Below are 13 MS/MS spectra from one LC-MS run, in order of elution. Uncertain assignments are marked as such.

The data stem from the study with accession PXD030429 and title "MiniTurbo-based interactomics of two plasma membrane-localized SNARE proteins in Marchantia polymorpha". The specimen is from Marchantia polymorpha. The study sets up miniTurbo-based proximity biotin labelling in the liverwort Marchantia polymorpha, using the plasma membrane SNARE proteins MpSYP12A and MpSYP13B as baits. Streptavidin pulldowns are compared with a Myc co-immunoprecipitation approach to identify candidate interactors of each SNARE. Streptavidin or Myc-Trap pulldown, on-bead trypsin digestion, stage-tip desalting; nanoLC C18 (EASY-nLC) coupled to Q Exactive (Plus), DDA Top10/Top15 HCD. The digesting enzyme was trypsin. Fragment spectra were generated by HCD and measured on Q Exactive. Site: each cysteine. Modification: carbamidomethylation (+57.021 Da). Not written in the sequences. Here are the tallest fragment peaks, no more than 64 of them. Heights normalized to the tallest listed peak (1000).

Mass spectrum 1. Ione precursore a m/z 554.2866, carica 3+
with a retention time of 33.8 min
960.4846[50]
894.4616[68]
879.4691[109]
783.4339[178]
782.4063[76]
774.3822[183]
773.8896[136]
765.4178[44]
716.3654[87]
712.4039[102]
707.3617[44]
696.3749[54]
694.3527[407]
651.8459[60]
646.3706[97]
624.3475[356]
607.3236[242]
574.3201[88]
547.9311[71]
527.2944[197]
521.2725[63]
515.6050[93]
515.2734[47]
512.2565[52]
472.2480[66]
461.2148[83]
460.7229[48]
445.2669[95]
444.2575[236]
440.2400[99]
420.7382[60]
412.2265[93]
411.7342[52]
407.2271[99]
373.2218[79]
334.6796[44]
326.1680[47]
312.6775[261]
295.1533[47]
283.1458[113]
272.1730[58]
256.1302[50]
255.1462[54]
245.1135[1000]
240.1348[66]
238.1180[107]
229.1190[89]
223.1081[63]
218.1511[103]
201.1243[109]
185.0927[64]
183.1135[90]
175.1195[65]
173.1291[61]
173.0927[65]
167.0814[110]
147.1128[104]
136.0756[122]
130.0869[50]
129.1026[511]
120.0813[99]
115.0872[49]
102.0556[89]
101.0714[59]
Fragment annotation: immonium Q = 101.0714, immonium E = 102.0556, y1-H2O = 129.1026, y1-NH3 = 130.0869, y1 = 147.1128, a2 = 201.1243, y2 = 218.1511, b2 = 229.1190, y7-H2O^2 = 407.2271, y8-NH3^2 = 472.2480, y9-H2O^2 = 521.2725, y5 = 574.3201, y11^2 = 651.8459, y12-H2O^2 = 707.3617, y12^2 = 716.3654, y13^2 = 773.8896, y8 = 960.4846
Likeliest peptide: IDEKDVEEKEVQAK selected as M+1 (90%)
Explained intensity: 24% | Order not shown by the fragments: K4-V6, E7-K9, E10-Q12

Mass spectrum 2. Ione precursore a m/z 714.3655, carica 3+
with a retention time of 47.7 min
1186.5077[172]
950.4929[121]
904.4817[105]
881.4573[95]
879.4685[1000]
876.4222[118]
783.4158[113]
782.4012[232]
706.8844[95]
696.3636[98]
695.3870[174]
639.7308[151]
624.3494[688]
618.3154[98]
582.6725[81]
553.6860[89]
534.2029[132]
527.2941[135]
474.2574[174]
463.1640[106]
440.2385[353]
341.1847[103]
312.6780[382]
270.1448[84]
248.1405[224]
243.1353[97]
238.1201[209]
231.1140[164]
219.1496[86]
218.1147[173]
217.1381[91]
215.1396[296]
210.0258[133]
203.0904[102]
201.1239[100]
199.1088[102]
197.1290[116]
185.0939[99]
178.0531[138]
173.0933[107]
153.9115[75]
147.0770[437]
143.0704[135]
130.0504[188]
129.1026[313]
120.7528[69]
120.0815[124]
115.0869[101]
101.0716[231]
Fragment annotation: a1 = 101.0716, immonium F = 120.0815, internal AT = 173.0933, internal PS = 185.0939, internal PT = 199.1088, a2 = 248.1405, internal APT = 270.1448, y6^2 = 312.6780, internal APTA = 341.1847, y9^2 = 440.2385, b4-NH3 = 463.1640, y5 = 527.2941, b5-NH3 = 534.2029, y6 = 624.3494, y7 = 695.3870, y8 = 782.4012, y9 = 879.4685, y10 = 950.4929
Likeliest peptide: QFGM[Oxidation]AATKAPTAAPSAPPSAPR (90%)
Explained intensity: 50% | Order not shown by the fragments: Q1-A12, P18-R22

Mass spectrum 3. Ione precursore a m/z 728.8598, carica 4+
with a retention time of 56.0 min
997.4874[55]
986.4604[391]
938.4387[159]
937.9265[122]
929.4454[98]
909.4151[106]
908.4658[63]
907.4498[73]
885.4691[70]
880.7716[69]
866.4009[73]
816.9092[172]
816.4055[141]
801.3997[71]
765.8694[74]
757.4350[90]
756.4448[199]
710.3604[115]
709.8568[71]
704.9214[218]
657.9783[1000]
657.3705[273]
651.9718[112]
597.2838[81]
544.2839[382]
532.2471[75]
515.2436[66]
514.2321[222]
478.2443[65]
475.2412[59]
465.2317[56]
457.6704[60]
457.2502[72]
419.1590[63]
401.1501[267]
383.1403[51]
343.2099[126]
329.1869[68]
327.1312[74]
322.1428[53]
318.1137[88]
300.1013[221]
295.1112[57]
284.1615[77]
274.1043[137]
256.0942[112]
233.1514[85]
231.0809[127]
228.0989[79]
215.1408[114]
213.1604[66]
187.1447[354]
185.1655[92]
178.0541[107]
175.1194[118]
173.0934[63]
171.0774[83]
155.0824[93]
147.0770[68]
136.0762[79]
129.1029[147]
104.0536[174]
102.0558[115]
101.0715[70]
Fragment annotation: immonium E = 102.0558, immonium M = 104.0536, y1 = 175.1194, b3-H2O = 256.0942, b3 = 274.1043, b4-H2O = 327.1312, y6^2 = 329.1869, y3 = 343.2099, y4 = 457.2502, y5 = 544.2839, y6 = 657.3705, y7 = 756.4448, y8 = 885.4691
Likeliest peptide: DGTAMEVEAGPEKKPAEANTEVLSNPAR selected as M+1 (90%)
Explained intensity: 23% | Order not shown by the fragments: D1-T3, A4-T20, P26-A27

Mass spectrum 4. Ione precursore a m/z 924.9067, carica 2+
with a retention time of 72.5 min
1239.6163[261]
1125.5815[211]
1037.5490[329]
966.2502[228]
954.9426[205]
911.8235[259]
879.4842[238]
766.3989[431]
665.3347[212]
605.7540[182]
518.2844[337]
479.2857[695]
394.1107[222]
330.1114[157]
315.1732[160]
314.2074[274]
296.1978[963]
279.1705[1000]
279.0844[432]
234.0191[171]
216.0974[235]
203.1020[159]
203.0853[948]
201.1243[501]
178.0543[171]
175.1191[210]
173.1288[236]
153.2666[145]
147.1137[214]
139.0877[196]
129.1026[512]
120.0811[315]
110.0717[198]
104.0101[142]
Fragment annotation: immonium F = 120.0811, y1-H2O = 129.1026, y1 = 147.1137, b2 = 279.0844, b3-CH4SO = 330.1114, b3 = 394.1107, y4 = 518.2844, y6 = 766.3989, y7 = 879.4842, y9 = 1037.5490
Likeliest peptide: M[Oxidation]MDTDNSGTITFEELK selected as M+1 (50%); or MM[Oxidation]DTDNSGTITFEELK selected as M+1 (35%)
The doubt is over which residue is modified.

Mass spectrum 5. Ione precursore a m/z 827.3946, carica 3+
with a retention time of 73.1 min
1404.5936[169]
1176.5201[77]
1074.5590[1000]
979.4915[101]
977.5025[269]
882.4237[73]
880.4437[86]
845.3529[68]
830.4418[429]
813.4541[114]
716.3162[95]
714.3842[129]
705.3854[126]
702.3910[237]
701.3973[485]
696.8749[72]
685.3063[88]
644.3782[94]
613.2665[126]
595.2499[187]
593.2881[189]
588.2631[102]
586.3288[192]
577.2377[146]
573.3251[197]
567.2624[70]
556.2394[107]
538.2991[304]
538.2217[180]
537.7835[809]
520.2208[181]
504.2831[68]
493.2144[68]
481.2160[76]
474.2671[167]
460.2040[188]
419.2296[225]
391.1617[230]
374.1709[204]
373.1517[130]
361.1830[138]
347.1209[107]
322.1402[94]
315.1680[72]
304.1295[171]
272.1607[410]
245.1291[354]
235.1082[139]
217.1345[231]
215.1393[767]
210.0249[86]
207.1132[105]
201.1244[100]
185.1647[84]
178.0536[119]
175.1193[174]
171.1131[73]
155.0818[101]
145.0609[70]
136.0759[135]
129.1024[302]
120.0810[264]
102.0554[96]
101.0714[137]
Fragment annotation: immonium Q = 101.0714, immonium E = 102.0554, immonium F = 120.0810, b2 = 145.0609, y1 = 175.1193, internal KDA = 315.1680, b4 = 347.1209, y3 = 361.1830, internal PFE = 374.1709, b5 = 460.2040, y4 = 474.2671, y10^2 = 537.7835, b6 = 588.2631, y6 = 644.3782, y7 = 701.3973, b7 = 716.3162, y8 = 830.4418, y9 = 977.5025, y10 = 1074.5590
Likeliest peptide: GSSDLQQSEKDASAPFEGAVLGER selected as M+2 (60%); or GSSDLQQ[Deamidated]SEKDASAPFEGAVLGER selected as M+1 (25%)
Either deamidation, or the instrument picked a heavier isotope.

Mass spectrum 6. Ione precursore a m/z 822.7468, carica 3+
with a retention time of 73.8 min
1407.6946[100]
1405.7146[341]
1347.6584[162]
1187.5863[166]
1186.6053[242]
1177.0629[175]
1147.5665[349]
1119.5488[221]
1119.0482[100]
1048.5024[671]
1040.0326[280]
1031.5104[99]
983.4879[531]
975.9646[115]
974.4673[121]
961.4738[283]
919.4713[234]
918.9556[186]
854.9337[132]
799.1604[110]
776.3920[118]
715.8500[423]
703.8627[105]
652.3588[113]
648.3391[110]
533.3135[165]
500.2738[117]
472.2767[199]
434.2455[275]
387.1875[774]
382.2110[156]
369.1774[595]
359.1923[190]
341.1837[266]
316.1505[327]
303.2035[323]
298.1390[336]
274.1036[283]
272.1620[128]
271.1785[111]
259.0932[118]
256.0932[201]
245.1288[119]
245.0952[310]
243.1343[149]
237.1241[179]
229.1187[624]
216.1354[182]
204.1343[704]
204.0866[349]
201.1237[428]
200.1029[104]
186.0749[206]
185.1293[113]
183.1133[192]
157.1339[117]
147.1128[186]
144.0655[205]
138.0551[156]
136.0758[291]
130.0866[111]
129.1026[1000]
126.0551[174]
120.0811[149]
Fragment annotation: immonium F = 120.0811, y1-H2O = 129.1026, y1-NH3 = 130.0866, y1 = 147.1128, internal AI-CO = 157.1339, internal AI = 185.1293, a2 = 201.1237, y2 = 204.1343, internal SK = 216.1354, b2 = 229.1187, internal IE = 243.1343, internal PF = 245.1288, internal DSA-H2O = 256.0932, internal EE = 259.0932, internal SAI = 272.1620, internal DSA = 274.1036, b3-H2O = 298.1390, y3 = 303.2035, b3 = 316.1505, a4 = 359.1923, b4-H2O = 369.1774, b4 = 387.1875, y4 = 434.2455, a5 = 472.2767, b5 = 500.2738, y5 = 533.3135, y6 = 648.3391, y7 = 776.3920, y17^2 = 918.9556, y9 = 961.4738, y18-H2O^2 = 974.4673, y18^2 = 983.4879, y19-NH3^2 = 1031.5104, y19^2 = 1040.0326, y10 = 1048.5024, y21^2 = 1119.0482, y21^2+i = 1119.5488, y13 = 1405.7146
Likeliest peptide: IDSAIEESSKPFISGQQDVMVGK selected as M+1 (99%)
Explained intensity: 68% | Order not shown by the fragments: I1-D2, E7-K10, P11-I13, G15-Q16

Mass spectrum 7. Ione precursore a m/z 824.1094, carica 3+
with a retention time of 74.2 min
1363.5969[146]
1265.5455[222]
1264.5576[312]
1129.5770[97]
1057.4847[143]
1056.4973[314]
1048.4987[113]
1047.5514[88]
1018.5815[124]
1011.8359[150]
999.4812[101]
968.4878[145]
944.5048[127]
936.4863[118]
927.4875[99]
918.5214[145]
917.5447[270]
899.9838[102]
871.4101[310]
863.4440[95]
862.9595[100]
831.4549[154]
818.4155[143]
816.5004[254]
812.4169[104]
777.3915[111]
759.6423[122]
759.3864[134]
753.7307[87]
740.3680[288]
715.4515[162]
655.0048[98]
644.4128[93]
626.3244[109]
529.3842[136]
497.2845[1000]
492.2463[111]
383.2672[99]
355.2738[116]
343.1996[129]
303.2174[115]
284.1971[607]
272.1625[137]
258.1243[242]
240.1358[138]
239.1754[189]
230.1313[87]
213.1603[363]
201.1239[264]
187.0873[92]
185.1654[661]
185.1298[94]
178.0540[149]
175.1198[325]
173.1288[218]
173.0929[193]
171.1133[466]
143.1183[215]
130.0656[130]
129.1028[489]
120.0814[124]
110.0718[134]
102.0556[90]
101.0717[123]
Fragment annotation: immonium E = 102.0556, immonium F = 120.0814, y1 = 175.1198, a2 = 185.1654, b2 = 213.1603, y2 = 303.2174, internal LIK = 355.2738, y4 = 529.3842, y5 = 644.4128, y6 = 715.4515, y7 = 816.5004, b15-H2O^2 = 818.4155, y8 = 917.5447, y17-NH3^2 = 927.4875, y9 = 1018.5815
Likeliest peptide: LVEEKFTSLSTDTTTTADLIKR selected as M+1 (90%)
Explained intensity: 25% | Order not shown by the fragments: L1-V2, E3-T13

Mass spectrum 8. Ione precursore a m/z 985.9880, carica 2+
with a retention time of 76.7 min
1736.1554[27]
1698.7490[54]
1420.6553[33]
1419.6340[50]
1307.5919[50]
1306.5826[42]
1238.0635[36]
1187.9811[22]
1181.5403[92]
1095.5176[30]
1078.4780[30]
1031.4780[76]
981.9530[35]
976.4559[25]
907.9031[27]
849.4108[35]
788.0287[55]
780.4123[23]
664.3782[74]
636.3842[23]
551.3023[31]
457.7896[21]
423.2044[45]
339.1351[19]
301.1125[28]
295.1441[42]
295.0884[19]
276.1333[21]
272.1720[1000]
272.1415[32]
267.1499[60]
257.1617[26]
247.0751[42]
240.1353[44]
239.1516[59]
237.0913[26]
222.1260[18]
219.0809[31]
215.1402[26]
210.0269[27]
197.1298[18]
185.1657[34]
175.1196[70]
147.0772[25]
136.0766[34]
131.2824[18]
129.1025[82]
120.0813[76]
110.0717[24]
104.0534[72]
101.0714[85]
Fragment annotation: immonium Q = 101.0714, immonium F = 120.0813, immonium Y = 136.0766, y1 = 175.1196, internal QK = 257.1617, a2 = 267.1499, y2 = 272.1720, internal FQ = 276.1333, b2 = 295.1441, b3 = 423.2044, b4 = 551.3023, a5 = 636.3842, b5 = 664.3782, y7 = 849.4108, y9 = 1078.4780, y11 = 1306.5826, y11+i = 1307.5919
Likeliest peptide: FFQKIDINDVEYADPR selected as M+1 (99%)
Explained intensity: 58% | Order not shown by the fragments: D6-I7, N8-D9, V10-D14

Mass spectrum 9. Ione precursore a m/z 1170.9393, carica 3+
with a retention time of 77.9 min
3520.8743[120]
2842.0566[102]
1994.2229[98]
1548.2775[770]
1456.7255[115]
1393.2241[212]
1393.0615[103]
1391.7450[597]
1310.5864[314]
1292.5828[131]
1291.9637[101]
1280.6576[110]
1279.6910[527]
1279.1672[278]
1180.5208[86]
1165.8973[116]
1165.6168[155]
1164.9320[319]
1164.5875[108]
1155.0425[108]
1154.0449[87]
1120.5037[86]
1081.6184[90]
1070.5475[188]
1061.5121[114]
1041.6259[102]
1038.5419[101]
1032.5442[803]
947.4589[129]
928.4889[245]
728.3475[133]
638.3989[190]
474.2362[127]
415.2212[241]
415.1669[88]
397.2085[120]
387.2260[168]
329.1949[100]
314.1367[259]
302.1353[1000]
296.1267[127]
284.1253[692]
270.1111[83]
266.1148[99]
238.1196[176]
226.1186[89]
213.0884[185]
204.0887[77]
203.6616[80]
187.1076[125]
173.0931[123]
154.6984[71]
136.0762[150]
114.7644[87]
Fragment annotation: immonium Y = 136.0762, internal TA = 173.0931, internal VS = 187.1076, b2-H2O = 213.0884, internal PQ = 226.1186, b3-H2O = 284.1253, internal PSE-H2O = 296.1267, b3 = 302.1353, internal PSE = 314.1367, y3 = 329.1949, a4 = 387.2260, b4-H2O = 397.2085, b4 = 415.2212, y6 = 638.3989, b7 = 728.3475, parent-H2O^3 = 1164.5875, parent-NH3^3 = 1164.9320, y25^2 = 1279.1672, y27^2 = 1391.7450, y30^2 = 1548.2775
Likeliest peptide: ETALPSEPQPAGQAGSRPGFKTEVSSYVPVLPGR selected as M+1 (60%)

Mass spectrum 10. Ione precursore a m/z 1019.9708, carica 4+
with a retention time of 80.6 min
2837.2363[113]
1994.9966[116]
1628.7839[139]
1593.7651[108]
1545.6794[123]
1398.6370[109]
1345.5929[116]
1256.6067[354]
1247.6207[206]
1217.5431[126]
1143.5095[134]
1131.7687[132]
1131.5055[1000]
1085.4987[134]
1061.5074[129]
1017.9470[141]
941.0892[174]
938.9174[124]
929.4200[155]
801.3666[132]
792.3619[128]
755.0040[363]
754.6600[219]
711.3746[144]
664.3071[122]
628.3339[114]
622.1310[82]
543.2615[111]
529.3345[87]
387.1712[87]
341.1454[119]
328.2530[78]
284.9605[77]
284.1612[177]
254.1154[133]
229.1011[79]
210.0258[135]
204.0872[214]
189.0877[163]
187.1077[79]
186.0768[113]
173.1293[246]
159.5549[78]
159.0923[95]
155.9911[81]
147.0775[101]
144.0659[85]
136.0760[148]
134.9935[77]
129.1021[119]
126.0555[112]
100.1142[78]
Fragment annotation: immonium W = 159.0923, b2 = 189.0877, b3-H2O = 284.1612, internal PMSA = 387.1712, y9^2 = 543.2615, y5 = 664.3071, internal PRTQDL = 711.3746, y20^3 = 754.6600, y6 = 792.3619, y7 = 929.4200, y9 = 1085.4987, y20^2 = 1131.5055, b10 = 1143.5095, b11 = 1256.6067, y11 = 1345.5929
Likeliest peptide: STIEDPRTQDLPSSSSLPMSASQDSLMEGVHQSWSER selected as M+1 (85%)
Explained intensity: 40% | Order not shown by the fragments: S1-T2, I3-D10, P12-L17, P18-L26, M27-E28, G29-V30, S33-R37

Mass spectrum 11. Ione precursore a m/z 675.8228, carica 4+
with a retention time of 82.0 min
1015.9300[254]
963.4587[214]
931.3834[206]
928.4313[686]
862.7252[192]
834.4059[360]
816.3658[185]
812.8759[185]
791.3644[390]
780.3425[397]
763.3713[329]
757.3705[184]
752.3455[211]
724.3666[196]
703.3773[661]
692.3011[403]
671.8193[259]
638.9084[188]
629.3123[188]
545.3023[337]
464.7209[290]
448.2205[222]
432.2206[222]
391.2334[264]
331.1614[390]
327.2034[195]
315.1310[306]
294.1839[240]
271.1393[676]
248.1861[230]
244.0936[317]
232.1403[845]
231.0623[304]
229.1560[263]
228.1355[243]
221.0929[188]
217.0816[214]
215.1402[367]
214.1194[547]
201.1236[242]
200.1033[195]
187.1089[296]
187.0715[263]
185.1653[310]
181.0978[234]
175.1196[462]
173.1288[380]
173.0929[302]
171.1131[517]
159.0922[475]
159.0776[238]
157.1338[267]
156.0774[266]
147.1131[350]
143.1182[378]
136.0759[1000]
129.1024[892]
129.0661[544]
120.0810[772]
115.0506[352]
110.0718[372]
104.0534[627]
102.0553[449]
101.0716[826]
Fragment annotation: immonium Q = 101.0716, immonium E = 102.0553, immonium M = 104.0534, immonium H = 110.0718, a2 = 143.1182, immonium W = 159.0922, b2 = 171.1131, y1 = 175.1196, y2 = 232.1403, internal DAG = 244.0936, internal GEQ = 315.1310, y11^3 = 448.2205, y8^2 = 464.7209, y11^2 = 671.8193, y6 = 692.3011, y13^2 = 780.3425, y7 = 791.3644, y23^3 = 862.7252, y8 = 928.4313, y18^2 = 1015.9300
Likeliest peptide: LGEQIKAVDDAGCDWIHVDVMDGR selected as M+1 (90%)
Explained intensity: 37% | Order not shown by the fragments: E3-K6, A7-A11, G12-C13, D14-I16, D19-D22

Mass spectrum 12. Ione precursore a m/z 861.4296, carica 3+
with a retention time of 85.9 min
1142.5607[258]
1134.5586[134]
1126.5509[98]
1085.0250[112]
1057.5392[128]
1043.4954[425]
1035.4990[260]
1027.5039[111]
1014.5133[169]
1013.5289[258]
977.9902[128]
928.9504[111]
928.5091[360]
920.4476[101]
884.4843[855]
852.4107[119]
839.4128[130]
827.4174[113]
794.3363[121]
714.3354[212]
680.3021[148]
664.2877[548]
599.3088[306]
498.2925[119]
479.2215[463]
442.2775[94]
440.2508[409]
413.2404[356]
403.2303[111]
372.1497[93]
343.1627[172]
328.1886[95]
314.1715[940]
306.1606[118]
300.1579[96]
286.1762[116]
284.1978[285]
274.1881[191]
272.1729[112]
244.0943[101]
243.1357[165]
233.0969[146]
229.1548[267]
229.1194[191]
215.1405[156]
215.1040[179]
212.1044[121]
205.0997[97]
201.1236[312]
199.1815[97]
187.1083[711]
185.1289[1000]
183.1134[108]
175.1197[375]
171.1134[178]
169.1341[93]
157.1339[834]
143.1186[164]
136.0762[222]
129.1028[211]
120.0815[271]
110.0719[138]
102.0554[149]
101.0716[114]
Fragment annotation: immonium Q = 101.0716, immonium E = 102.0554, immonium H = 110.0719, a2 = 157.1339, y1 = 175.1197, b2 = 185.1289, a3 = 286.1762, y5^2 = 300.1579, y2 = 306.1606, b3 = 314.1715, internal EVV = 328.1886, internal VDQ = 343.1627, internal DQQ = 372.1497, b4 = 413.2404, y5 = 599.3088, y6 = 714.3354, y7 = 827.4174, y17^2 = 977.9902, y18^2 = 1035.4990, y9 = 1043.4954, y19^2 = 1085.0250, y20^2 = 1134.5586, y10 = 1142.5607
Likeliest peptide: ALEVVDVDQQTQLVSELDGHVMR selected as M+1 (85%)
Explained intensity: 43% | Order not shown by the fragments: A1-L2, V7-L13, S15-E16, G19-V21

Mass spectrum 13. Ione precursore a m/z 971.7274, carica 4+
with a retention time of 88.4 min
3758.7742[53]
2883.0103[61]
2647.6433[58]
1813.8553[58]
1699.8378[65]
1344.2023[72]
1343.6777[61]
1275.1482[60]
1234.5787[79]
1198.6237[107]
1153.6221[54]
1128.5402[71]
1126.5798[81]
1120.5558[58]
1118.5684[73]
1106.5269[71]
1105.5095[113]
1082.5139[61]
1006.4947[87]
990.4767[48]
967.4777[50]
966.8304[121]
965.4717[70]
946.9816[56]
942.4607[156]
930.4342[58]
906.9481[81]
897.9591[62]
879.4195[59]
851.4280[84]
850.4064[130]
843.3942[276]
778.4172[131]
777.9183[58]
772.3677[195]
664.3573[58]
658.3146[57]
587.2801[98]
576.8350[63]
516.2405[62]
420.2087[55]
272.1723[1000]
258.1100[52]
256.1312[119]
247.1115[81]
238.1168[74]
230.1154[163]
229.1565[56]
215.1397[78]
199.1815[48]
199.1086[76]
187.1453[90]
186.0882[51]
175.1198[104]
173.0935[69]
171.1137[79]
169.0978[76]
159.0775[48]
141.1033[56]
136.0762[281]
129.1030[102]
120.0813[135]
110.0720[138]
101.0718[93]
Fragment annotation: immonium Q = 101.0718, immonium H = 110.0720, immonium Y = 136.0762, internal PA-CO = 141.1033, internal TG = 159.0775, internal PA = 169.0978, internal VA = 171.1137, y1 = 175.1198, internal AN = 186.0882, a2 = 187.1453, internal PT = 199.1086, b2 = 215.1397, internal TGA = 230.1154, internal PAS-H2O = 238.1168, internal PAS = 256.1312, y2 = 272.1723, y4 = 516.2405, y5 = 587.2801, y6 = 658.3146, y7 = 772.3677, y8 = 843.3942, b15^2 = 850.4064, y18-NH3^2 = 879.4195, b16-H2O^2 = 897.9591, b16^2 = 906.9481, y9 = 942.4607, b17-NH3^2 = 946.9816, y28^3 = 990.4767, y10 = 1105.5095, b15 = 1699.8378
Likeliest peptide: LTGSQALELDLEHYEIPTPASGPTGAQYVANAAEDPR selected as M+2 (75%); or LTGSQALELDLEHYEIPTPASGPTGAQ[Deamidated]YVANAAEDPR selected as M+1 (15%)
Either deamidation, or the instrument picked a heavier isotope.